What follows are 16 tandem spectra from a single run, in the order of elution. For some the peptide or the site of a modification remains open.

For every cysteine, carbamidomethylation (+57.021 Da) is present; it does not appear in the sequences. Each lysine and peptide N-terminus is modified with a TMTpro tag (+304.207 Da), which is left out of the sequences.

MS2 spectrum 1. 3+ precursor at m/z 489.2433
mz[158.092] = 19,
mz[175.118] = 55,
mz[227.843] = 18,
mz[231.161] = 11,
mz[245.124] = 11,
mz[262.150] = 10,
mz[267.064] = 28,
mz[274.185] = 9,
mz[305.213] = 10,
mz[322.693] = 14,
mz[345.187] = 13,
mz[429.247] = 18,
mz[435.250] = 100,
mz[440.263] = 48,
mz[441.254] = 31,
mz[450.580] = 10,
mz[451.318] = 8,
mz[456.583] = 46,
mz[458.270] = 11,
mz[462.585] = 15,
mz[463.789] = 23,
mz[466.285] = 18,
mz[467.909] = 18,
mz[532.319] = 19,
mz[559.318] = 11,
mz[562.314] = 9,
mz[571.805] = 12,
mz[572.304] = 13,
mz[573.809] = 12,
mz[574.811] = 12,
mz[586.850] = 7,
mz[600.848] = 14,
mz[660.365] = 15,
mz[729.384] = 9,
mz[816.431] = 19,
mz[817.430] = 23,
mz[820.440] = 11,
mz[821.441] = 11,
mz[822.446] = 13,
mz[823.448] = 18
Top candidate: RNS(ph)TTIM(ox)SR
Certainty: 80%
Also possible: RNSTT(ph)IM(ox)SR (prob. 10%); RNST(ph)TIM(ox)SR (prob. 5%)
The peaks do not settle the modification site.
Protein's organism: Homo sapiens
Peak labels, taking the likeliest candidate:
y1: 175.118
y2: 262.150
b1++: 231.161
y1-NH3: 158.092
y2-NH3: 245.124
y3-CH4SO: 345.187
y4-CH4SO: 458.270
y5-CH4SO: 559.318
y6-CH4SO: 660.365
b3-H3PO4++: 322.693
prec-H3PO4+++: 456.583
prec-CH4SO+++: 467.909
cleaved tag: 305.213

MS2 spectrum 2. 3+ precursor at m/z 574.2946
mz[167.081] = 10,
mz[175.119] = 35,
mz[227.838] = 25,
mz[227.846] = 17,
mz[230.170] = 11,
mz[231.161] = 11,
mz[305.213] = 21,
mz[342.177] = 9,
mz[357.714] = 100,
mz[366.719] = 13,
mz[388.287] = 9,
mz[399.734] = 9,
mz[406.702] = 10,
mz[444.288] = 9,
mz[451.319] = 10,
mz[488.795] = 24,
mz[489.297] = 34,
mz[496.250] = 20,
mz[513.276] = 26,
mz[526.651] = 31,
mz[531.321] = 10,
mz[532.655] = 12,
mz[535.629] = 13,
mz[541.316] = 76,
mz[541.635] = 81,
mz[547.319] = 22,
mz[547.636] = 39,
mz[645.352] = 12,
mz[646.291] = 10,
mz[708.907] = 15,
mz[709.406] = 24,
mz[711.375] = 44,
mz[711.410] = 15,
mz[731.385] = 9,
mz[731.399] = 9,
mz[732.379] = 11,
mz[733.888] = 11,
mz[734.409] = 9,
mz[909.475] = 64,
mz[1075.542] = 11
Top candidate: RSPS(ph)PTPTPGPSR
Certainty: 98%
Protein's organism: Homo sapiens
Stretches of unproven order: S2-S4, P5-T6, P7-T8, P9-S12
Peak labels:
y1: 175.119
y5: 513.276
y7: 711.375
y9: 909.475
b1++: 231.161
b4++: 406.702
y3-NH3: 342.177
y5-NH3: 496.250
y11-H3PO4: 1075.542
b2-NH3: 531.321
b4-H3PO4++: 357.714
prec-H3PO4+++: 541.635
cleaved tag: 305.213

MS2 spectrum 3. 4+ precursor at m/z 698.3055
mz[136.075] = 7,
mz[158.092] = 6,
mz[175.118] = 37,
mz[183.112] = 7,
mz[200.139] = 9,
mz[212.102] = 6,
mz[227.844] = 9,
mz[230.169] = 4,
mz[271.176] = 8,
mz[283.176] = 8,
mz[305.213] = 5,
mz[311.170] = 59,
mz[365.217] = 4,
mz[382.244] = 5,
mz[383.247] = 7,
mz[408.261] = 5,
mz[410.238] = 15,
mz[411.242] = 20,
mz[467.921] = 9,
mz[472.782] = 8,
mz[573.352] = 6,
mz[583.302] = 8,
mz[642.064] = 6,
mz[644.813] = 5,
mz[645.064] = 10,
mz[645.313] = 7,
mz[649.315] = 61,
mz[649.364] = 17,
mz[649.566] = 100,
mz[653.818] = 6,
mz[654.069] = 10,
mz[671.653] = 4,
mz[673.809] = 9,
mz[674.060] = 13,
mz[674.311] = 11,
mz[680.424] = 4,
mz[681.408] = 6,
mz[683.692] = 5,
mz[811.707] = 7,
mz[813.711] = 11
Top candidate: YDEGS(ph)GGS(ph)GDEGRDEAHKR
Certainty: 90%
Protein's organism: Homo sapiens
Stretches of unproven order: Y1-D2, E3-D10, E11-D14, A16-K18
Peak labels:
y1: 175.118
y4++: 408.261
y5++: 472.782
y9+++: 467.921
b2: 583.302
y1-NH3: 158.092
prec-H3PO4++++: 673.809
Imm-Y: 136.075
cleaved tag: 305.213
prec-H3PO4++++ iso1: 674.060
prec-H3PO4++++ iso2: 674.311

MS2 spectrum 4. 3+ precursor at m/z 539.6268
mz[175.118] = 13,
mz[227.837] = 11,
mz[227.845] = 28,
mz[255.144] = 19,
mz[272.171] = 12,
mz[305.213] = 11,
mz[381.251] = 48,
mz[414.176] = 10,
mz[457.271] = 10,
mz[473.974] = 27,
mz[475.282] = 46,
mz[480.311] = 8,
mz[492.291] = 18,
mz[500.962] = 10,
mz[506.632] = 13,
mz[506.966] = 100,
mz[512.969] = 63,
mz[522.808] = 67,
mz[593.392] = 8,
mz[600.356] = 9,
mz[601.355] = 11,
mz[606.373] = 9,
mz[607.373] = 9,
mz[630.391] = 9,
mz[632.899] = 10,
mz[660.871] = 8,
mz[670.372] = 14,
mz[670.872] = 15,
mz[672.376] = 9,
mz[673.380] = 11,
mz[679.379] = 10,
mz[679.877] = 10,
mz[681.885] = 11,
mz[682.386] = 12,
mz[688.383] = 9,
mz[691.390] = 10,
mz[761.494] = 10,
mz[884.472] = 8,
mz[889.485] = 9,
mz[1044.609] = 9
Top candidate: TS(ph)PADGKPR
Certainty: 90%
Also possible: T(ph)SPADGKPR (prob. 10%)
The peaks do not settle the modification site.
Protein's organism: Homo sapiens
Stretches of unproven order: T1-S2, P3-D5, G6-K7
Peak labels, taking the likeliest candidate:
y1: 175.118
y2: 272.171
y4: 761.494
y4++: 381.251
y7: 1044.609
y7++: 522.808
y2-NH3: 255.144
b2-H3PO4: 475.282
prec-H3PO4+++: 506.966
cleaved tag: 305.213

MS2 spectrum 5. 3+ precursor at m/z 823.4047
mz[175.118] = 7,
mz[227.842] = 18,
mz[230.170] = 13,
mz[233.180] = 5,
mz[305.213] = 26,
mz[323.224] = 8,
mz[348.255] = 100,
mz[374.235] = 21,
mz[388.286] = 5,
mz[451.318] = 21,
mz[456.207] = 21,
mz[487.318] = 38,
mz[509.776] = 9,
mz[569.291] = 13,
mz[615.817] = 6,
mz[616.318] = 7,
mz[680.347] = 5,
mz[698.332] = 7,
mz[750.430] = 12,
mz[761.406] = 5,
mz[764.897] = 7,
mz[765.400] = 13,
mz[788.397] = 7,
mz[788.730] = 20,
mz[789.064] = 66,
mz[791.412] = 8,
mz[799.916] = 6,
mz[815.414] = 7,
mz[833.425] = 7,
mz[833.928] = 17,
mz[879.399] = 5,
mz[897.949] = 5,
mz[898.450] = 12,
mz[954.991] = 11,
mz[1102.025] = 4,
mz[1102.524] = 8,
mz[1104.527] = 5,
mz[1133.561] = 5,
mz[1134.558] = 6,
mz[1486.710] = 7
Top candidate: NVS(ph)SATHSARNNTGGSTGLPR
Certainty: 20%
Also possible: S(ph)TDT(ph)LNLPVSYFSQK (prob. 10%); S(ph)T(ph)DTLNLPVSYFSQK (prob. 5%)
Peak labels, taking the likeliest candidate:
y1: 175.118
b10++: 698.332
cleaved tag: 305.213

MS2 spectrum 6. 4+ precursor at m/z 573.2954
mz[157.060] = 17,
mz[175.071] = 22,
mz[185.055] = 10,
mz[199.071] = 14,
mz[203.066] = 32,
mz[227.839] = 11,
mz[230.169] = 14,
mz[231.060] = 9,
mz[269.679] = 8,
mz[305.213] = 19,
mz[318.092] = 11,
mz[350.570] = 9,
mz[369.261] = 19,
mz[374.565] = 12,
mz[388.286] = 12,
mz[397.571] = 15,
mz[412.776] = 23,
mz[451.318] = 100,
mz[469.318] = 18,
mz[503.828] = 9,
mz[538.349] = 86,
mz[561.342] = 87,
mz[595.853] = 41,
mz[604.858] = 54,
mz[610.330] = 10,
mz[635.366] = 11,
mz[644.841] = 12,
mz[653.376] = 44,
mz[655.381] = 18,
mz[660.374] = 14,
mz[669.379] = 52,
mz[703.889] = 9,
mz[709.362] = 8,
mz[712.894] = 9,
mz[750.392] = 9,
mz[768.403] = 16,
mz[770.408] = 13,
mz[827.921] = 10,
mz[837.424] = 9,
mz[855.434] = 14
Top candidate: KSLS(ph)DSESDDSK
Certainty: 98%
Protein's organism: Homo sapiens
Stretches of unproven order: S4-D5, S6-E7
Peak labels:
y1: 451.318
y2: 538.349
y2++: 269.679
y3: 653.376
y4: 768.403
y5: 855.434
b1++: 369.261
b2++: 412.776
b3++: 469.318
b5++: 610.330
y3-H2O: 635.366
y4-H2O: 750.392
y5-H2O: 837.424
b4-H3PO4++: 503.828
b5-H3PO4++: 561.342
b6-H3PO4++: 604.858
b6-H2O++: 644.841
b7-H3PO4++: 669.379
b7-H2O++: 709.362
b8-H3PO4++: 712.894
b9-H3PO4++: 770.408
b10-H3PO4++: 827.921
DS-CO internal: 175.071
DS-H2O internal: 185.055
DS internal: 203.066
DD internal: 231.060
SDD internal: 318.092
cleaved tag: 305.213

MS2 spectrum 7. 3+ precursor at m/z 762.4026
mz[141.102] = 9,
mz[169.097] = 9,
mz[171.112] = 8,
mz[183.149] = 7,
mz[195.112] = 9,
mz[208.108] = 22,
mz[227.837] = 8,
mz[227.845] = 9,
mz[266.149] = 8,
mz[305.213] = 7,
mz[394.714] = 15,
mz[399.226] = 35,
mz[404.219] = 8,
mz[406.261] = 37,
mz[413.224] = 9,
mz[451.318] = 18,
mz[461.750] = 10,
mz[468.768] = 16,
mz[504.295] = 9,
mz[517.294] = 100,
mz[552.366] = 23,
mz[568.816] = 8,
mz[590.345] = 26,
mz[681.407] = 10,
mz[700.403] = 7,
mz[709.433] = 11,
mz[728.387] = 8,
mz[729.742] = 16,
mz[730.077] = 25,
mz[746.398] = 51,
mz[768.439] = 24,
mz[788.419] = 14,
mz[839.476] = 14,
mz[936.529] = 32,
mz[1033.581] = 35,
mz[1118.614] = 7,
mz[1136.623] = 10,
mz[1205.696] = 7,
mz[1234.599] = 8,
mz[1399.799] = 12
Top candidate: TPSSS(ph)PPITPPASETK
Certainty: 75%
Also possible: TPSS(ph)SPPITPPASETK (prob. 25%)
The peaks do not settle the modification site.
Protein's organism: Homo sapiens
Peak labels, taking the likeliest candidate:
y1: 451.318
y2: 552.366
y3: 681.407
y4: 768.439
y5: 839.476
y6: 936.529
y6++: 468.768
y7: 1033.581
y7++: 517.294
b1: 406.261
b3: 590.345
b5-H3PO4: 746.398
b9-H2O: 1234.599
prec-H3PO4+++: 729.742
PA-CO internal: 141.102
PA internal: 169.097
PP internal: 195.112
PPA internal: 266.149
cleaved tag: 305.213
prec-H3PO4+++ iso1: 730.077

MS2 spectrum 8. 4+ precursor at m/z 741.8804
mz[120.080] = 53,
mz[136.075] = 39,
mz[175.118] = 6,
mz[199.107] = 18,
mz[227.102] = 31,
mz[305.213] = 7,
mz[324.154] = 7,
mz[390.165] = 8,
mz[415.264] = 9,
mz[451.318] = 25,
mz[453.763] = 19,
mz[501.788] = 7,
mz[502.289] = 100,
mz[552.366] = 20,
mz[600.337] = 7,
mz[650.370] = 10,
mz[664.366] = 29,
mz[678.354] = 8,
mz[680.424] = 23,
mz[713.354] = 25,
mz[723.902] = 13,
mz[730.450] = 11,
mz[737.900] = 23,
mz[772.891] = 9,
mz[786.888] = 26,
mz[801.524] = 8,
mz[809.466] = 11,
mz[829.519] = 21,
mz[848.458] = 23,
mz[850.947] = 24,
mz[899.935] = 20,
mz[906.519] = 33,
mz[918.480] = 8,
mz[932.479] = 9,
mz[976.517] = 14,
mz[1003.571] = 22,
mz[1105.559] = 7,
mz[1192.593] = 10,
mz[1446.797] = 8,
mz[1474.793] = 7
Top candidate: RTVS(ph)VPSEGQFPEYPPEGATK
Certainty: 80%
Also possible: RT(ph)VSVPSEGQFPEYPPEGATK (prob. 15%)
The peaks do not settle the modification site.
Protein's organism: Homo sapiens
Peak labels, taking the likeliest candidate:
y1: 451.318
y2: 552.366
y4: 680.424
y5: 809.466
y6: 906.519
y6++: 453.763
y7: 1003.571
y7++: 502.289
b10++: 713.354
b11++: 786.888
b13++: 899.935
b4-H3PO4: 730.450
b5-H3PO4: 829.519
b5-H3PO4++: 415.264
b9-H3PO4++: 600.337
b10-H3PO4++: 664.366
b11-H3PO4: 1474.793
b11-H3PO4++: 737.900
b13-H3PO4++: 850.947
b14-H3PO4++: 932.479
PE-CO internal: 199.107
PE internal: 227.102
PPE internal: 324.154
PEY internal: 390.165
Imm-F: 120.080
Imm-Y: 136.075
cleaved tag: 305.213

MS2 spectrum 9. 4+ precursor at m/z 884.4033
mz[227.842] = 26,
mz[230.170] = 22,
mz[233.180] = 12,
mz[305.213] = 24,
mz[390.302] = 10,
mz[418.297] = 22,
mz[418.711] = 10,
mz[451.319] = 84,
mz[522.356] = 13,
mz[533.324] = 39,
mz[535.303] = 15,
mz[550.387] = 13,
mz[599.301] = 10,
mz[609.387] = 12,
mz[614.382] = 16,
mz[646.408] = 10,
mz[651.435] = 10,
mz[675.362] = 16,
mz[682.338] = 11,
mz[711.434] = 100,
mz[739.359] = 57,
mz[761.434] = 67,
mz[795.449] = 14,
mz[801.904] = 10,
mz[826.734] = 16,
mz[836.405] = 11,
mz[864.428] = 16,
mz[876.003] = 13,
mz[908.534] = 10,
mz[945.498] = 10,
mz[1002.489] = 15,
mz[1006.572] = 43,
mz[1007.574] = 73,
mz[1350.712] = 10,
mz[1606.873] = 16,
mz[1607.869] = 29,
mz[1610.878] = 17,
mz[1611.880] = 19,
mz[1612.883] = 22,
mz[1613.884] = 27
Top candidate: TEM(ox)GPPPS(ph)PASTCSDASSIASSASM(ox)PYK
Certainty: 60%
Peak labels:
y1: 451.319
y2: 614.382
y3: 711.434
y5: 945.498
b2: 535.303
b3: 682.338
b4: 739.359
b5: 836.405
y13-NH3++: 801.904
b4-CH4SO: 675.362
cleaved tag: 305.213

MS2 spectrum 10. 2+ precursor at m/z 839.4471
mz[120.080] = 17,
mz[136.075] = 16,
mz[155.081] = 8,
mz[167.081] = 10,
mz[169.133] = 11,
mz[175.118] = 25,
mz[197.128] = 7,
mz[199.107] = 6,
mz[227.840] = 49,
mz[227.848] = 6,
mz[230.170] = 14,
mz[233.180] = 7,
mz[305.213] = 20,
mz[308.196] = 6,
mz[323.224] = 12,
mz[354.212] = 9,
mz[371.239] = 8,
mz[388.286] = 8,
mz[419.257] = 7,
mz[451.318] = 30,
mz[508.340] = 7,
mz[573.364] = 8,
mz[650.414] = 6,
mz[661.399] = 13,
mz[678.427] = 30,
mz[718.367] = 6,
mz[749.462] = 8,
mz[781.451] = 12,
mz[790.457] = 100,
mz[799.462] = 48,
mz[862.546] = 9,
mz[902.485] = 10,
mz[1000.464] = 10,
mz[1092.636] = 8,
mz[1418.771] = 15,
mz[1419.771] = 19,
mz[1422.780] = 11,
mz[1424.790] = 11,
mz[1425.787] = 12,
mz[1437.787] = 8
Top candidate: NS(ph)TELAPPLPVR
Certainty: 95%
Protein's organism: Homo sapiens
Stretches of unproven order: T3-E4, P7-L9, P10-V11
Peak labels:
y1: 175.118
y3: 371.239
y6: 678.427
y7: 749.462
y8: 862.546
y10: 1092.636
b1: 419.257
b6: 1000.464
y3-NH3: 354.212
y6-NH3: 661.399
b4-H3PO4: 718.367
b6-H3PO4: 902.485
prec-H3PO4++: 790.457
PPL internal: 308.196
cleaved tag: 305.213

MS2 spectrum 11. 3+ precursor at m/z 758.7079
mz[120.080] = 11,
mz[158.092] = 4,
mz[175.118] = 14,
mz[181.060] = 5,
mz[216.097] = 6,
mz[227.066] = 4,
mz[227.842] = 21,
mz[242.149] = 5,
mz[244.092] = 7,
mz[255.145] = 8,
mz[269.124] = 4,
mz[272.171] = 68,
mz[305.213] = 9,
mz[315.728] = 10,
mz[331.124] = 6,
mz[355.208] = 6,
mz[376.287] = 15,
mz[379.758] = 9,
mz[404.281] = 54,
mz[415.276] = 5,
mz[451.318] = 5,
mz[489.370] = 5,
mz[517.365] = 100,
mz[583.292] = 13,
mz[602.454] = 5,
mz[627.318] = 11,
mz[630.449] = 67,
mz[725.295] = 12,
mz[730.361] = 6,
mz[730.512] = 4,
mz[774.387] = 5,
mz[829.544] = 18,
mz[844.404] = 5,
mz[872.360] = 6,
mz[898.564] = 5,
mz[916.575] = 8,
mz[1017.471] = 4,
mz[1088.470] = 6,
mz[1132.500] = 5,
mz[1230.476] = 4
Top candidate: VLLQASQDENFGNTT(ph)PR
Certainty: 98%
Protein's organism: Homo sapiens
Stretches of unproven order: Q4-A5, D8-N10, G12-T15
Peak labels:
y1: 175.118
y2: 272.171
y6: 725.295
y7: 872.360
y10: 1230.476
b1: 404.281
b2: 517.365
b3: 630.449
b5: 829.544
b6: 916.575
y1-NH3: 158.092
y2-NH3: 255.145
y3-H3PO4: 355.208
y6-H3PO4: 627.318
y7-H3PO4: 774.387
y9-H3PO4: 1017.471
y10-H3PO4: 1132.500
b6-H2O: 898.564
a1: 376.287
a2: 489.370
a3: 602.454
SQ internal: 216.097
LQ internal: 242.149
QD internal: 244.092
SQD internal: 331.124
Imm-F: 120.080
cleaved tag: 305.213

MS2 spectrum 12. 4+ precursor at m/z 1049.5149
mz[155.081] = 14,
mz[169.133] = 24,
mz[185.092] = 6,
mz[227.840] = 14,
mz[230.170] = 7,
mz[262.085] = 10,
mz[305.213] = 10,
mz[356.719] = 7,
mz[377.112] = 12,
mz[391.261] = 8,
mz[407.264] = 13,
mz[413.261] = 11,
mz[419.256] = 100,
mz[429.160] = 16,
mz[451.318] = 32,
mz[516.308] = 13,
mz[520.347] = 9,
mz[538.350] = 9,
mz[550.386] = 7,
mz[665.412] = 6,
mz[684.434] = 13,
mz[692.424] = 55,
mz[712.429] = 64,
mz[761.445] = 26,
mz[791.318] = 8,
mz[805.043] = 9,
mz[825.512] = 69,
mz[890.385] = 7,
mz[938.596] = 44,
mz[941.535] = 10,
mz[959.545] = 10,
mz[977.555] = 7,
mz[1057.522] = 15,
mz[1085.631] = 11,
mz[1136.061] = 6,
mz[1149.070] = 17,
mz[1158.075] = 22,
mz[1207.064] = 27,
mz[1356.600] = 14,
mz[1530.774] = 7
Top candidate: NPPVLIM(ox)NDSEGPVPSEDFSGAVLSHQPTS(ph)PGSK
Certainty: 90%
Protein's organism: Homo sapiens
Stretches of unproven order: P3-V4, N8-E11, G12-Q27, P28-S30, P31-G32
Peak labels:
y1: 451.318
y2: 538.350
y4: 692.424
y7: 1057.522
b1: 419.256
b2: 516.308
b4: 712.429
b5: 825.512
b6: 938.596
b7: 1085.631
b11: 1530.774
y5-H3PO4: 761.445
y7-H3PO4: 959.545
a1: 391.261
a4: 684.434
GP internal: 155.081
PS internal: 185.092
M(ox)N internal: 262.085
M(ox)ND internal: 377.112
PPVL internal: 407.264
PSED internal: 429.160
PPVLI internal: 520.347
cleaved tag: 305.213

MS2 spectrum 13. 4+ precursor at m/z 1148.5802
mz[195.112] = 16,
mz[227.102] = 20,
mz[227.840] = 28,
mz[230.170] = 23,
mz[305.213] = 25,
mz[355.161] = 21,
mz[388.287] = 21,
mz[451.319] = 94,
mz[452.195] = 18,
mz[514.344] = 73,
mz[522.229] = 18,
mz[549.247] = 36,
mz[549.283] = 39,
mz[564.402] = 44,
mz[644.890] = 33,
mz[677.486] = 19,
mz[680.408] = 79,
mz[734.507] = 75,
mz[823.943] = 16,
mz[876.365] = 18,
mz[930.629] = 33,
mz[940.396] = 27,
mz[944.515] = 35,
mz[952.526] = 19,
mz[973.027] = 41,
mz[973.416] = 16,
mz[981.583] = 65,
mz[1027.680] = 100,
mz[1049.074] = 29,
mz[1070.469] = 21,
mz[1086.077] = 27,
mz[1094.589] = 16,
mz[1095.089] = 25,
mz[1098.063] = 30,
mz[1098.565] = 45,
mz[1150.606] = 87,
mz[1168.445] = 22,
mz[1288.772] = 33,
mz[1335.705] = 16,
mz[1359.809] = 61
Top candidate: EDKPPLAPSGGTEGPEQPPPPCPS(ph)QTGS(ph)PPVGLIK
Certainty: 40%
Also possible: EDKPPLAPSGGTEGPEQPPPPCPSQT(ph)GS(ph)PPVGLIK (prob. 35%); EDKPPLAPSGGTEGPEQPPPPCPS(ph)QT(ph)GSPPVGLIK (prob. 10%)
The peaks do not settle the modification site.
Protein's organism: Homo sapiens
Peak labels, taking the likeliest candidate:
y1: 451.319
y2: 564.402
y3: 677.486
y4: 734.507
y6: 930.629
y7: 1027.680
y7++: 514.344
b2: 549.283
b3: 981.583
b6: 1288.772
b6++: 644.890
b7: 1359.809
b7++: 680.408
b13++: 944.515
b14++: 973.027
b16++: 1086.077
y13-H3PO4++: 823.943
y18-H3PO4++: 1098.063
PP internal: 195.112
PE internal: 227.102
PEQ internal: 355.161
PPPC internal: 452.195
PPPPC internal: 549.247
cleaved tag: 305.213
y18-H3PO4++ iso1: 1098.565

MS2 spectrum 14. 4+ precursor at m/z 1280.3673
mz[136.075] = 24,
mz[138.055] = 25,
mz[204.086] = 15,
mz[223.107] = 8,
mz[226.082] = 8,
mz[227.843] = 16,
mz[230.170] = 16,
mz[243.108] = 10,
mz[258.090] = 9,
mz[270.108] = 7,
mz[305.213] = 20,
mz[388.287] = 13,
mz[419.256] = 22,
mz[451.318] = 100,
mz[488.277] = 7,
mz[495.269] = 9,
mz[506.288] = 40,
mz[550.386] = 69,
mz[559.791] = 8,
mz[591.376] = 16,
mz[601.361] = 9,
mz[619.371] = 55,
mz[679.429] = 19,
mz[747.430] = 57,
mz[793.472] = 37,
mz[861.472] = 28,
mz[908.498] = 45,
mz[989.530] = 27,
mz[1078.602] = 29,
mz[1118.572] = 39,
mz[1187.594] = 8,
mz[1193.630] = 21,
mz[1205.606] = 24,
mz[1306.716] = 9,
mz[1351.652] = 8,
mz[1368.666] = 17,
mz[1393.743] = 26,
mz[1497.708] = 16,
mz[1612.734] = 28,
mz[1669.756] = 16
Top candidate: NSIQNQESYEDGPCTITSNKNS(ph)DNNLLSLDGLDNEVK
Certainty: 30%
Also possible: NSIQNQESYEDGPCTITS(ph)NKNSDNNLLSLDGLDNEVK (prob. 30%); NSIQNQESYEDGPCT(ph)ITSNKNSDNNLLSLDGLDNEVK (prob. 15%); NSIQNQESYEDGPCTIT(ph)SNKNSDNNLLSLDGLDNEVK (prob. 15%)
The peaks do not settle the modification site.
Protein's organism: Homo sapiens
Peak labels, taking the likeliest candidate:
y1: 451.318
y2: 550.386
y3: 679.429
y4: 793.472
y5: 908.498
y7: 1078.602
y8: 1193.630
y9: 1306.716
y10: 1393.743
b1: 419.256
b2: 506.288
b3: 619.371
b4: 747.430
b5: 861.472
b6: 989.530
b7: 1118.572
b8: 1205.606
b9: 1368.666
b10: 1497.708
b11: 1612.734
b12: 1669.756
b2-H2O: 488.277
b3-H2O: 601.361
b8-H2O: 1187.594
a3: 591.376
QN internal: 243.108
PC internal: 258.090
DGP internal: 270.108
Imm-Y: 136.075
cleaved tag: 305.213

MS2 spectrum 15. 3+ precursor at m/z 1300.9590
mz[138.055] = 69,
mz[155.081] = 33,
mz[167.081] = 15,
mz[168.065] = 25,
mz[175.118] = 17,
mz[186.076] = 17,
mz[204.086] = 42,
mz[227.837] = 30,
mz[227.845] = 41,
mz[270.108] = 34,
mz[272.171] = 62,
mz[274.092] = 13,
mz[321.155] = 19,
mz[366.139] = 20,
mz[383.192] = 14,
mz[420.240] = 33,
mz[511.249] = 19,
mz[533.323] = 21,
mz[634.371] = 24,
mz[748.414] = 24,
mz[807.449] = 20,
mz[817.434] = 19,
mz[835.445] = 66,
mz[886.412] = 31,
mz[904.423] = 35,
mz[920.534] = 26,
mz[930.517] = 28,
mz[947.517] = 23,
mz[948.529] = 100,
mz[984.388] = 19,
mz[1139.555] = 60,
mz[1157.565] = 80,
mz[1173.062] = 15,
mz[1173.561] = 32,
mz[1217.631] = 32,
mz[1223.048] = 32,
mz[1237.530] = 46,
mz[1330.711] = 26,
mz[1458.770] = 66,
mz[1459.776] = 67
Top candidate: DLTGGSLPGDLQPGPSPESEGGPTLPGVGPNYNS(ph)PR
Certainty: 90%
Protein's organism: Homo sapiens
Stretches of unproven order: P8-D10, P13-L25, P26-V28, G29-S34
Peak labels:
y1: 175.118
y2: 272.171
y8: 984.388
y11: 1237.530
b1: 420.240
b2: 533.323
b3: 634.371
b5: 748.414
b6: 835.445
b7: 948.529
b10: 1217.631
b11: 1330.711
b12: 1458.770
y8-H3PO4: 886.412
y11-H3PO4: 1139.555
y24-H3PO4++: 1173.062
b6-H2O: 817.434
b7-H2O: 930.517
a6: 807.449
a7: 920.534
PG internal: 155.081
PGD internal: 270.108
LPGD internal: 383.192
PGDLQ internal: 511.249
y24-H3PO4++ iso1: 1173.561
b12 iso1: 1459.776

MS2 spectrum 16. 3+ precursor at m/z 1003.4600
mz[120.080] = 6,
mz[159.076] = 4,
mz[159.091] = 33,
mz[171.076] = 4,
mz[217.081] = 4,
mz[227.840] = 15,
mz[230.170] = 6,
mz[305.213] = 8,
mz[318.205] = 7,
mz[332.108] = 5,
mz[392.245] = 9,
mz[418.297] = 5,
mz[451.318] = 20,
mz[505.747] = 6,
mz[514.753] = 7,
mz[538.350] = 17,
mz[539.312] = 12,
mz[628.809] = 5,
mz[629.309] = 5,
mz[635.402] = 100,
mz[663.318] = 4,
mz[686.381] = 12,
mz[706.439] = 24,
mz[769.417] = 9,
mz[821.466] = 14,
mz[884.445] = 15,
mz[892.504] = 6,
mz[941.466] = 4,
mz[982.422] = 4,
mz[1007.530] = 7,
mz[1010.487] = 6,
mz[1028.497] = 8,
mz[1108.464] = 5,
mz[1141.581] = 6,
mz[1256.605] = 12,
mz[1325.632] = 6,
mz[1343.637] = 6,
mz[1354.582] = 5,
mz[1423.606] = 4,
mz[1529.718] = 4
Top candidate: SFFT(ph)DGSLDSWGTSEDADAPSK
Certainty: 99%
Protein's organism: Homo sapiens
Stretches of unproven order: T4-D5, G6-D9, S10-E15
Peak labels:
y1: 451.318
y2: 538.350
y3: 635.402
y3++: 318.205
y4: 706.439
y5: 821.466
y6: 892.504
y7: 1007.530
b1: 392.245
b2: 539.312
b3: 686.381
b5: 982.422
b9: 1354.582
b4-H3PO4: 769.417
b5-H3PO4: 884.445
b6-H3PO4: 941.466
b7-H3PO4: 1028.497
b7-H2O: 1108.464
b8-H3PO4: 1141.581
b9-H3PO4: 1256.605
b10-H3PO4: 1343.637
b10-H2O: 1423.606
b11-H3PO4: 1529.718
GT internal: 159.076
SE internal: 217.081
SED internal: 332.108
Imm-F: 120.080
Imm-W: 159.091
cleaved tag: 305.213

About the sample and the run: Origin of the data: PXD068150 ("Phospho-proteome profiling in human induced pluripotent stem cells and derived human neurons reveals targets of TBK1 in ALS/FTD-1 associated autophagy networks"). Species of origin: Homo sapiens. The sample: method: TMTpro 18-plex, Orbitrap HCD MS2. The digesting enzyme was trypsin. Note that fragmentation was by HCD.